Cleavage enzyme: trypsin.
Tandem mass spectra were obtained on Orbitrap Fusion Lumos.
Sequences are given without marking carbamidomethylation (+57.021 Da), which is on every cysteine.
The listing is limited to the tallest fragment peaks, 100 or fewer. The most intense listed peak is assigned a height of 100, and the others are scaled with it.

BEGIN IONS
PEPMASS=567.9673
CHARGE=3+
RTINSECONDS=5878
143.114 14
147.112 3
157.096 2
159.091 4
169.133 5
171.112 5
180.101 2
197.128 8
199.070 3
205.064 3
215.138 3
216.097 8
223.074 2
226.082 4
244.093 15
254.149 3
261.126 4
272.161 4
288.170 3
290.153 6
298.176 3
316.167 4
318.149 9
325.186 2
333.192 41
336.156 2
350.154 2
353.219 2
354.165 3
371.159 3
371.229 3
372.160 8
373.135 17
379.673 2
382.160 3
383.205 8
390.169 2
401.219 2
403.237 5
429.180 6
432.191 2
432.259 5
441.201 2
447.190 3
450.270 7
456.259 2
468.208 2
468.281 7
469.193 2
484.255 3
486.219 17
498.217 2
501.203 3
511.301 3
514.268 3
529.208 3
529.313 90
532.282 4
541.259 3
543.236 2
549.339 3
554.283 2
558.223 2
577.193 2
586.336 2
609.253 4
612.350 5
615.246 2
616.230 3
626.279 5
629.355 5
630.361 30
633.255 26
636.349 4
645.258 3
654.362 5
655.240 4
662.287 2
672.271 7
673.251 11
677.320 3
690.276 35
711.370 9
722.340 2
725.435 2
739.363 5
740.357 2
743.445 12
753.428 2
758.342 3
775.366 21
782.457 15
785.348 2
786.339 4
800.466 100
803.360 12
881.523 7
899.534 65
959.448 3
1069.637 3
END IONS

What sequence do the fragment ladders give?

Converting the precursor at m/z 567.9673 (3+) to neutral mass gives 1700.880 Da.

y series read C-terminus first; origin at water plus a proton (19.018):
y1 147.112: +128.094 = K
y2 333.192: +186.080 = W
y3 432.259: +99.067 = V
y4 529.313: +97.054 = P
y5 630.361: +101.048 = T
y6 743.445: +113.084 = L/I
y7 800.466: +57.021 = G
y8 899.534: +99.068 = V
y10 1069.637: +170.103 = a mass that would fit A + V, or G + L/I
From the last y ion to the whole peptide (MH+): 632.25 = a gap, left open

b fragments, read from the N-terminus, starting with one proton (1.007):
b2 244.093: +243.086 = a mass that would fit D + Q, or E + N, or G + W
b3 373.135: +129.042 = E
b4 486.219: +113.084 = L/I
b5 633.255: +147.036 = M(+15.99)
b6 690.276: +57.021 = G
b7 803.360: +113.084 = L/I
b(n) 959.448: +156.088 = a mass that would fit R, or G + V

These singly charged ions give only part of the sequence: [243.086 Da]ELM(ox)GLVGLTPVWK. L = Leu or Ile.

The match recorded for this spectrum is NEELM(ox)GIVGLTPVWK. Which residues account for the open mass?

NE weighs 243.086, for the gap of 243.086.
The peptide's calculated mass is 1700.881 Da.

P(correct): 99%
Ions assigned: 147.11 y1 | 157.10 internal-VG | 159.09 immonium W | 169.13 internal-PV-CO | 171.11 internal-GI | 197.13 internal-PV | 205.06 internal-M(ox)G | 215.14 internal-LT | 216.10 a2 | 226.08 b2-H2O | 244.09 b2 | 254.15 internal-GLT-H2O | 261.13 internal-LM(ox) | 272.16 internal-GLT | 298.18 internal-TPV | 316.17 y2-NH3 | 318.15 internal-LM(ox)G | 333.19 y2 | 371.23 internal-VGLT | 372.16 internal-ELM(ox)-H2O | 373.14 b3 | 383.21 internal-PVW | 390.17 internal-ELM(ox) | 432.26 y3 | 447.19 internal-ELM(ox)G | 450.27 y8 2+ | 468.21 b4-H2O | 469.19 b4-NH3 | 484.26 internal-TPVW | 486.22 b4 | 511.30 y4-H2O | 529.31 y4 | 612.35 y5-H2O | 615.25 b5-H2O | 616.23 b5-NH3 | 626.28 b6-CH4SO | 630.36 y5 | 633.26 b5 | 672.27 b6-H2O | 673.25 b6-NH3 | 690.28 b6 | 725.44 y6-H2O | 739.36 b7-CH4SO | 743.45 y6 | 775.37 a7 | 782.46 y7-H2O | 785.35 b7-H2O | 786.34 b7-NH3 | 800.47 y7 | 803.36 b7 | 881.52 y8-H2O | 899.53 y8 | 959.45 b9 | 1069.64 y10